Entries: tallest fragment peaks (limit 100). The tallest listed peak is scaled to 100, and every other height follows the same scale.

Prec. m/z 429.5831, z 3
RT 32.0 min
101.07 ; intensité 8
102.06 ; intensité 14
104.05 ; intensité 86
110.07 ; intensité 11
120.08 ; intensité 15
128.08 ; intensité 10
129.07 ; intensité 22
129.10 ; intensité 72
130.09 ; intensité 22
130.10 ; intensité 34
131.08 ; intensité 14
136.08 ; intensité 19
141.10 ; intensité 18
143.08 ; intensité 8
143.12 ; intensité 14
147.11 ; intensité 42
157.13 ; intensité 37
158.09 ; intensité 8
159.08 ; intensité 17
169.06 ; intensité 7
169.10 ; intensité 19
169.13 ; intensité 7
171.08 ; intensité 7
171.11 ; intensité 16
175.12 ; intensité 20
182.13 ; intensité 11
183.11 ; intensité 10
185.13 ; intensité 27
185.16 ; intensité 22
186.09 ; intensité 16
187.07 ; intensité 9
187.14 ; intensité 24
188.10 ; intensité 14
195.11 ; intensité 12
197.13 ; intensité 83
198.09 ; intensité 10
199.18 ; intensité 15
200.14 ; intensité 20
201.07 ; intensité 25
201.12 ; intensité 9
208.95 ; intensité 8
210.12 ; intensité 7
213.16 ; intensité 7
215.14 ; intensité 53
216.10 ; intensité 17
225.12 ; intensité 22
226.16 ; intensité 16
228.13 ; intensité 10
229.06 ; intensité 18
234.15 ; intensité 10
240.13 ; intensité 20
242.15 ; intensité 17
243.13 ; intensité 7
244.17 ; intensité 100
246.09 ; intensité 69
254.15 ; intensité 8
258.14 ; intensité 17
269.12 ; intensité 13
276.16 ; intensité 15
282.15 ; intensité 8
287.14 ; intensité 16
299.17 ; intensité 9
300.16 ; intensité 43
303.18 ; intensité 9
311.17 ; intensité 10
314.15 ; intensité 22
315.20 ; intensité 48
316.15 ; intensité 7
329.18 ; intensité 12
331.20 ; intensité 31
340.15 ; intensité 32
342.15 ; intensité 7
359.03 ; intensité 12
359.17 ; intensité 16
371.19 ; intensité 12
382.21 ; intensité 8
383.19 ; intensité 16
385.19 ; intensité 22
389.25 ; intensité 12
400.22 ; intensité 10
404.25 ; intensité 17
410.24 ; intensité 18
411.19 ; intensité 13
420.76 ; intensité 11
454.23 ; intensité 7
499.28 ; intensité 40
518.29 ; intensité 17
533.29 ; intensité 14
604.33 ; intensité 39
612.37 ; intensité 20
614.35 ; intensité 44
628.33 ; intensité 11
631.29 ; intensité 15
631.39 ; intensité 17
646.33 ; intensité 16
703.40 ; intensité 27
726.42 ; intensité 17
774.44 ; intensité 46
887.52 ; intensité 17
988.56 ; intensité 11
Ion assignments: 147.11 (y(1)), 276.16 (y(2)), 404.25 (y(3)), 533.29 (y(4)), 604.33 (y(5)), 703.40 (y(6)), 774.44 (y(7)), 887.52 (y(8)), 988.56 (y(9)), 185.13 (b(2)), 299.17 (b(3)), 400.22 (b(4)), 129.10 (y(1)-H2O), 130.09 (y(1)-NH3), 258.14 (y(2)-H2O), 282.15 (b(3)-NH3), 382.21 (b(4)-H2O), 383.19 (b(4)-NH3), 157.13 (a(2)), 102.06 (imm. E)
Plausible peptides: {"IANTLAVAEKEK": 0.99}
Modifications: none
Molecular formula: C56H99N15O19
Calculated monoisotopic mass: 1285.7242 Da
Share of listed intensity explained: 23%
Measured neutral mass: 1285.727 Da

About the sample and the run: This one is from Drosophila melanogaster. The protein sample was treated with trypsin for digestion. Instrument = Q Exactive; fragmentation = HCD.